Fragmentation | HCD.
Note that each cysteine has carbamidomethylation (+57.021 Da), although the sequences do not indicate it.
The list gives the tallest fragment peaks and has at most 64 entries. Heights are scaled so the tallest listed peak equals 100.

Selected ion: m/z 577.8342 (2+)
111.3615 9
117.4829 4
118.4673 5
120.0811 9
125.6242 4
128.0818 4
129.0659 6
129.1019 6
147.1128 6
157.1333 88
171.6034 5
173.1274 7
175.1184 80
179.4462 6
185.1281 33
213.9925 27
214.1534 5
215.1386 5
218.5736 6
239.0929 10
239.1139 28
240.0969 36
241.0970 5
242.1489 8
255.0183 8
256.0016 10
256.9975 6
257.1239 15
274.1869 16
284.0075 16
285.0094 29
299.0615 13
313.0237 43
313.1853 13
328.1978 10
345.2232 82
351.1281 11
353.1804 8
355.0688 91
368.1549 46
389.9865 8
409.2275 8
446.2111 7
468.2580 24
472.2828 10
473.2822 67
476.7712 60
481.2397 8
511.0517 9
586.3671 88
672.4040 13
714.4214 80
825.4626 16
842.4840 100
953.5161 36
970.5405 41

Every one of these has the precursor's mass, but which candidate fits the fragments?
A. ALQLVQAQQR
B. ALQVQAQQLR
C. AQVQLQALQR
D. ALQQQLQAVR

Answer D: ALQQQLQAVR. Number of matched b and y ions: 5 for A, 5 for B, 1 for C and 10 for D.

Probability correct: 99%
Fragment assignments: 175.1184 y1 +R; 274.1869 y2 +V; 345.2232 y3 +A; 473.2822 y4 +Q; 586.3671 y5 +L; 714.4214 y6 +Q; 842.4840 y7 +Q; 970.5405 y8 +Q; 185.1281 b2 +AL; 313.1853 b3 +Q; 328.1978 y3-NH3; 825.4626 y7-NH3; 953.5161 y8-NH3; 157.1333 a2; 214.1534 LQ-CO internal; 242.1489 LQ internal; 257.1239 QQ internal